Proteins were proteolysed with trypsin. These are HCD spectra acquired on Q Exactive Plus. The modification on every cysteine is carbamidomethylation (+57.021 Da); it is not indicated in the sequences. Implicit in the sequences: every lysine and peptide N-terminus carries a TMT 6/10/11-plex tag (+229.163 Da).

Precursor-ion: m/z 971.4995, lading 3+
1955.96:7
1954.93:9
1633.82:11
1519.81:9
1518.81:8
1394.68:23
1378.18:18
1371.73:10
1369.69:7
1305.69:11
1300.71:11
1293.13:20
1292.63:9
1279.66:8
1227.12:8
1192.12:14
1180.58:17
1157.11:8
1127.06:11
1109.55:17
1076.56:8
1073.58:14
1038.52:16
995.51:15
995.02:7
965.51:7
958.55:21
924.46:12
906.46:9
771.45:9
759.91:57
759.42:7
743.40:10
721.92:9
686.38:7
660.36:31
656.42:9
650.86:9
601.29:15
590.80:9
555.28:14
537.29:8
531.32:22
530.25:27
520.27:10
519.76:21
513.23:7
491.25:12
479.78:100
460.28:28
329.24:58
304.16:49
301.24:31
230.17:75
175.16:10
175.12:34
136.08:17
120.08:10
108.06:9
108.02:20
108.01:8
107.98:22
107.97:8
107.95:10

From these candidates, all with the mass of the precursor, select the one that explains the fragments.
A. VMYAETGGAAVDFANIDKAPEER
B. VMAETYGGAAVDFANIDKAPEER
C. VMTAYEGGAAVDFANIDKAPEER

The answer is B.

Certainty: 0.99
Peak labels: 120.08: imm. F, 136.08: imm. Y, 175.12: y1, 230.17: intact tag, 301.24: a1, 304.16: y2, 329.24: b1, 460.28: b2, 479.78: y6^2, 513.23: y4-17, 530.25: y4, 531.32: b3, 537.29: y7^2, 601.29: y5, 650.86: y9^2, 660.36: b4, 686.38: y10^2, 743.40: b5-18, 759.91: y11^2, 906.46: b6-18, 924.46: b6, 958.55: y6, 965.51: precursor-18^3, 995.02: y17^2, 1038.52: b8, 1073.58: y7, 1076.56: y18^2, 1109.55: b9, 1127.06: y19^2, 1180.58: b10, 1192.12: b19^2, 1227.12: y21^2, 1279.66: b11, 1292.63: y22^2, 1293.13: y22^2 iso1, 1300.71: y9, 1369.69: b22^2, 1371.73: y10, 1394.68: b12, 1518.81: y11, 1519.81: y11 iso1, 1633.82: y12, 1954.93: b17